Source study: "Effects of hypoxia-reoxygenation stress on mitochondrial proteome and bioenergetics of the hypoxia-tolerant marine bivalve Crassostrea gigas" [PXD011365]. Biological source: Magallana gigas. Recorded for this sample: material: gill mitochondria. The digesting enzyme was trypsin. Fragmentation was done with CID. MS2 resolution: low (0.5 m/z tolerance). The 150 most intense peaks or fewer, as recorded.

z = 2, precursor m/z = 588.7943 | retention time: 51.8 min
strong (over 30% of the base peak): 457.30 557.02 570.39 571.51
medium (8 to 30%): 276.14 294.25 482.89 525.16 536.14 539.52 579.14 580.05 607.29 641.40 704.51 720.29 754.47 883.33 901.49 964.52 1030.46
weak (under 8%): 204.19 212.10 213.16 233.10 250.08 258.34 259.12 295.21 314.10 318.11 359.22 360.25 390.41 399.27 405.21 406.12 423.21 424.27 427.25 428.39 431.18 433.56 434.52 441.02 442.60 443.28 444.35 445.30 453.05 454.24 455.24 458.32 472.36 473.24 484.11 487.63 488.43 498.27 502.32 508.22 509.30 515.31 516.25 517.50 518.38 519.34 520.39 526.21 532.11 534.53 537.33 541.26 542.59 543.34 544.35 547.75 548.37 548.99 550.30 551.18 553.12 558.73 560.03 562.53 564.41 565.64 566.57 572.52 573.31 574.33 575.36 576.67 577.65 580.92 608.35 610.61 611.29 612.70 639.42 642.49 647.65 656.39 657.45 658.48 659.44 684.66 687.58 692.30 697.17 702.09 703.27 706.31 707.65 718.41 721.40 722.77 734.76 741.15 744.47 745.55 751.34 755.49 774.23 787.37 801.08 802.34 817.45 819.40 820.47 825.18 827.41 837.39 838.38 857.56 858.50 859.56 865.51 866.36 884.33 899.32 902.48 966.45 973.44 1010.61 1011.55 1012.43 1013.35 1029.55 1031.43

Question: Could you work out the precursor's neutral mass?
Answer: 1175.574 Da; that is (m/z − 1.00728) times 2.

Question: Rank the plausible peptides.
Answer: M(+15.99)QM(+15.99)LALYFK
ID confidence: almost certain, 99%

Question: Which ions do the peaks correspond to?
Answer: {"294.25": "y2", "457.30": "y3", "570.39": "y4", "641.40": "y5", "754.47": "y6", "901.49": "y7", "1029.55": "y8", "276.14": "b2", "423.21": "b3", "536.14": "b4", "607.29": "b5", "720.29": "b6", "883.33": "b7", "1030.46": "b8", "259.12": "b2-NH3", "866.36": "b7-NH3", "580.05": "precursor-H2O 2+", "424.27": "b3 M+1", "458.32": "y3 M+1", "537.33": "b4 M+1", "608.35": "b5 M+1", "642.49": "y5 M+1", "721.40": "b6 M+1", "755.49": "y6 M+1", "884.33": "b7 M+1", "902.48": "y7 M+1", "1031.43": "b8 M+1"}

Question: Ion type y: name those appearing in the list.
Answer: y2, y3, y4, y5, y6, y7 and y8.

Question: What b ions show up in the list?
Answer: b2, b3, b4, b5, b6, b7 and b8.

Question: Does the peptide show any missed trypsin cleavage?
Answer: No site was missed.

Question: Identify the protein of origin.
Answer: Uncharacterized protein (A0A8W8KNR0), residues 44 to 52.